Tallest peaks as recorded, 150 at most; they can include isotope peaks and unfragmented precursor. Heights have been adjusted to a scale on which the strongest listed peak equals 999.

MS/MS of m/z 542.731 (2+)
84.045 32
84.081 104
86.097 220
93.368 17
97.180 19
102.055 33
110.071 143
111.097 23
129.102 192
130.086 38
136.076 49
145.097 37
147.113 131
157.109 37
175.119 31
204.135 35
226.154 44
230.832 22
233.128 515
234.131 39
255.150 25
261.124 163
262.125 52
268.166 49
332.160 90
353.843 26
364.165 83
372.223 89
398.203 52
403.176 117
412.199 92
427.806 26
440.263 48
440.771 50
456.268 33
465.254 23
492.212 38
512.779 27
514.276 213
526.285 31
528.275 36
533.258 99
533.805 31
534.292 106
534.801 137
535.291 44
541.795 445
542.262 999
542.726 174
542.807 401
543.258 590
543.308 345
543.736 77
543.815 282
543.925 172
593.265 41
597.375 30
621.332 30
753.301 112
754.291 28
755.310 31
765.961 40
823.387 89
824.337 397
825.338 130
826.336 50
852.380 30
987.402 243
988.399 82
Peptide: PYAC(+57.02)TQC(+57.02)GK, confident
Modified residues: carbamidomethylation on C4 and carbamidomethylation on C7 | Monoisotopic mass: 1083.4478 Da | Explained intensity: 31% | Bonds covered: 7 of 8 | Order not fixed by the main ion series: T5-Q6
Identified fragments: 147.113 y1 | 204.135 y2 | 364.165 y3 | 593.265 y5 | 753.301 y6 | 824.337 y7 | 987.402 y8 | 261.124 b2 | 332.160 b3 | 129.102 y1-H2O | 130.086 y1-NH3 | 233.128 a2 | 84.045 Q-NH3 immonium | 84.081 K-NH3 immonium | 136.076 Y immonium | 234.131 a2 13C | 262.125 b2 13C | 825.338 y7 13C | 826.336 y7 13C2 | 988.399 y8 13C

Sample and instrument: Species sampled: Homo sapiens. Sample details: strain: U2OS; treatment: hydroxyurea; time: 24 h; extract: His10-SUMO-2 conjugate purification (denaturing). The peptides result from digestion with trypsin. Fragmentation was done with HCD.